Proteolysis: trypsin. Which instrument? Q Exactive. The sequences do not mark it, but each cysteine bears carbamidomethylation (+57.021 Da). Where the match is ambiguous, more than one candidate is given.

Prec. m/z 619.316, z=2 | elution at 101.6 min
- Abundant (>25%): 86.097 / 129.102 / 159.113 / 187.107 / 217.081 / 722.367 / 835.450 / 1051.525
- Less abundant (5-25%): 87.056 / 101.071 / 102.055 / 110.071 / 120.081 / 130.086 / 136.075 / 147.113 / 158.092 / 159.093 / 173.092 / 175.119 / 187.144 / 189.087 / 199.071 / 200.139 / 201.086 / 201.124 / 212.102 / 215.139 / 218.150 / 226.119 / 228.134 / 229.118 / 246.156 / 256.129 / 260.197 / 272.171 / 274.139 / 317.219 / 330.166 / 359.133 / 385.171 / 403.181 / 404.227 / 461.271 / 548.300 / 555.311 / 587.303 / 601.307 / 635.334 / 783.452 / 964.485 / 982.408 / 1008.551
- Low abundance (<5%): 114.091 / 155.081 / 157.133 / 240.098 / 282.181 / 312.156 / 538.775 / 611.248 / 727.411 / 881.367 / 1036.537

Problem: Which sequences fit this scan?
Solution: SVSELSSSSNIK 99%

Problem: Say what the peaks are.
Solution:
y1	147.113
y2	260.197
y4	461.271
y5	548.300
y6	635.334
y7	722.367
y8	835.450
y9	964.485
y10	1051.525
b2	187.107
b3	274.139
b4	403.181
y1-H2O	129.102
y1-NH3	130.086
b3-H2O	256.129
b4-H2O	385.171
a2	159.113
int(SE-CO)	189.087
int(SE-H2O)	199.071
int(NI-CO)	200.139
int(LS)	201.124
int(SE)	217.081
int(NI)	228.134
int(SEL-H2O)	312.156
int(SEL)	330.166
imm L/I	86.097
imm N	87.056
imm E	102.055

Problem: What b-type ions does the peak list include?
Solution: b2, b3 and b4.

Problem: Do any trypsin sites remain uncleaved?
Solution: Count: 0.

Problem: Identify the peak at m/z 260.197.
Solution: The peak at m/z 260.197 is y2: the last 2 residues (IK), charge 1+.

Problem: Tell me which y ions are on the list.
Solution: y1, y2, y4, y5, y6, y7, y8, y9 and y10.